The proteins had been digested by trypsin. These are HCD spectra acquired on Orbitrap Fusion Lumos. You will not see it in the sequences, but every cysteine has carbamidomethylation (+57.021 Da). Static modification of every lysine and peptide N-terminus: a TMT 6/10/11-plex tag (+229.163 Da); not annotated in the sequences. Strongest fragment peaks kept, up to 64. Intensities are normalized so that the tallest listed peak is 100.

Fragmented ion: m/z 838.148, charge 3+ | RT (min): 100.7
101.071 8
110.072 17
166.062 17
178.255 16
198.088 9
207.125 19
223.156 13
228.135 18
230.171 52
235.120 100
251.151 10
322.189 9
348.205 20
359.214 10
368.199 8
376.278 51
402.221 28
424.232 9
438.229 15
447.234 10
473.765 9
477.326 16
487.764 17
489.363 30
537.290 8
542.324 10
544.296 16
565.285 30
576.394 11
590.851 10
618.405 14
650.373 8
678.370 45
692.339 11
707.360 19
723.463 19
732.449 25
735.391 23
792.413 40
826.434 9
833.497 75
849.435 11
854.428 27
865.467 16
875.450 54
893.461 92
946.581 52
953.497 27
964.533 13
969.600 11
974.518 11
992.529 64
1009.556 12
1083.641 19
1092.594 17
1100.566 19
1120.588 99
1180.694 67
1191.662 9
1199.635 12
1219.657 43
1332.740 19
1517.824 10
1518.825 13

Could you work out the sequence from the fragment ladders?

Since the precursor at m/z 838.148 has charge 3+, its neutral mass is 2511.422 Da.

y fragments, read from the C-terminus, starting with one water and one proton (19.018):
y1 376.278: +357.260 = K(+229.16)
y2 489.363: +113.085 = L/I
y3 618.405: +129.042 = E
y4 732.449: +114.044 = N
y5 833.497: +101.048 = T
y6 946.581: +113.084 = L/I
y7 1083.641: +137.060 = H
y8 1180.694: +97.053 = P
Whole peptide (MH+) minus the last y ion: 1331.74 = residues left unassigned

b series from the N-terminal end, starting value H+ (1.007):
b2 402.221: +401.214 = a gap consistent with D + G, after taking off the terminal +229.16
b3 565.285: +163.064 = Y
b4 678.370: +113.085 = L/I
b5 735.391: +57.021 = G
b6 792.413: +57.022 = G
b7 893.461: +101.048 = T
b8 992.529: +99.068 = V
b9 1120.588: +128.059 = Q
b10 1219.657: +99.069 = V
b11 1332.740: +113.083 = L/I

From these steps alone: <gap 401.214>YLGGTVQVLPHLTNELK. L stands for leucine or isoleucine, which have the same mass.

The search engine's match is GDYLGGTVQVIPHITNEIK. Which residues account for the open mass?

401.214 = [TMT6plex]-GD (calculated 401.211)
Calculated mass 2511.410 Da; observed 2511.422 Da.

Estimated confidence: 0.99
Peak assignments: 101.071 -> Imm-Q; 110.072 -> Imm-H; 207.125 -> internal PH-CO; 223.156 -> internal HI-CO; 228.135 -> internal VQ; 230.171 -> tag ion; 235.120 -> internal PH; 251.151 -> internal HI; 348.205 -> internal IPH; 376.278 -> y1+; 402.221 -> b2+; 489.363 -> y2+; 537.290 -> a3+; 542.324 -> y7++; 565.285 -> b3+; 590.851 -> y8++; 618.405 -> y3+; 650.373 -> a4+; 678.370 -> b4+; 692.339 -> internal PHITNE; 732.449 -> y4+; 735.391 -> b5+; 792.413 -> b6+; 833.497 -> y5+; 865.467 -> a7+; 875.450 -> b7-H2O+; 893.461 -> b7+; 946.581 -> y6+; 964.533 -> a8+; 974.518 -> b8-H2O+; 992.529 -> b8+; 1083.641 -> y7+; 1092.594 -> a9+; 1120.588 -> b9+; 1180.694 -> y8+; 1191.662 -> a10+; 1219.657 -> b10+; 1332.740 -> b11+